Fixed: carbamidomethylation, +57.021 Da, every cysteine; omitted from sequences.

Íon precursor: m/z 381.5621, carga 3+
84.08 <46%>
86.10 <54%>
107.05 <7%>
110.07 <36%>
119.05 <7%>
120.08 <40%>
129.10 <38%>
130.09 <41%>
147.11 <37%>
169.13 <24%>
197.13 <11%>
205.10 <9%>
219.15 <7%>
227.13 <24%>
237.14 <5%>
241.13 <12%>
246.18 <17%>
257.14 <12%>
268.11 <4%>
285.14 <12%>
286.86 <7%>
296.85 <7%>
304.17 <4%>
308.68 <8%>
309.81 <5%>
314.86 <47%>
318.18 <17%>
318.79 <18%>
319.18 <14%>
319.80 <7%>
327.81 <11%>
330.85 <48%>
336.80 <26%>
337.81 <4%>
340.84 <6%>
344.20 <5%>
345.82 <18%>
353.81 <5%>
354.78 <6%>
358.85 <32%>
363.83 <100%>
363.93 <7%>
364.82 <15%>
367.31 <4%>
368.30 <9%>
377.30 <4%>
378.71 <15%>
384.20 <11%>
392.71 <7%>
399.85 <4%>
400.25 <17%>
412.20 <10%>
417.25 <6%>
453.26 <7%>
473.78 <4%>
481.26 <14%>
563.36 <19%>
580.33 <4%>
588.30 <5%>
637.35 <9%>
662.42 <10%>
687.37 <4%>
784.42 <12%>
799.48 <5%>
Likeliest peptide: PVFHVGFLVK
Confidence: high
Close rivals: none in contention
Modifications: none
Backbone bonds with an ion: 8 of 9
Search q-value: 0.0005
Species: Homo sapiens
Precursor neutral mass: 1141.664 Da
Order not shown by the fragments: P1-V2
Peak labels:
84.08 <46%> "K-NH3 immonium"
86.10 <54%> "L/I immonium"
107.05 <7%> "unknown"
110.07 <36%> "H immonium"
119.05 <7%> "unknown"
120.08 <40%> "F immonium"
129.10 <38%> "y1-H2O"
130.09 <41%> "y1-NH3"
147.11 <37%> "y1"
169.13 <24%> "a2"
197.13 <11%> "b2"
205.10 <9%> "unknown"
219.15 <7%> "unknown"
227.13 <24%> "unknown"
237.14 <5%> "unknown"
241.13 <12%> "b4^2+"
246.18 <17%> "y2"
257.14 <12%> "unknown"
268.11 <4%> "unknown"
285.14 <12%> "unknown"
286.86 <7%> "unknown"
296.85 <7%> "unknown"
304.17 <4%> "int. VGF"
308.68 <8%> "unknown"
309.81 <5%> "unknown"
314.86 <47%> "unknown"
318.18 <17%> "int. GFL"
318.79 <18%> "unknown"
319.18 <14%> "b6^2+"
319.80 <7%> "unknown"
327.81 <11%> "unknown"
330.85 <48%> "unknown"
336.80 <26%> "unknown"
337.81 <4%> "unknown"
340.84 <6%> "unknown"
344.20 <5%> "b3"
345.82 <18%> "unknown"
353.81 <5%> "unknown"
354.78 <6%> "unknown"
358.85 <32%> "unknown"
363.83 <100%> "unknown"
363.93 <7%> "unknown"
364.82 <15%> "unknown"
367.31 <4%> "unknown"
368.30 <9%> "unknown"
377.30 <4%> "unknown"
378.71 <15%> "unknown"
384.20 <11%> "int. VFH"
392.71 <7%> "b7^2+"
399.85 <4%> "unknown"
400.25 <17%> "y7^2+"
412.20 <10%> "unknown"
417.25 <6%> "int. VGFL"
453.26 <7%> "a4"
473.78 <4%> "y8^2+"
481.26 <14%> "b4"
563.36 <19%> "y5"
580.33 <4%> "b5"
588.30 <5%> "unknown"
637.35 <9%> "b6"
662.42 <10%> "y6"
687.37 <4%> "unknown"
784.42 <12%> "b7"
799.48 <5%> "y7"

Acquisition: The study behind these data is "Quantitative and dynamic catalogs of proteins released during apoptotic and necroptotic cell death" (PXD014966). The sample originates from Homo sapiens. Experimental condition: treatment: vehicle (DMSO); time: 7 h; method: label-free. The peptides come from proteins digested with trypsin. Dissociation method: HCD.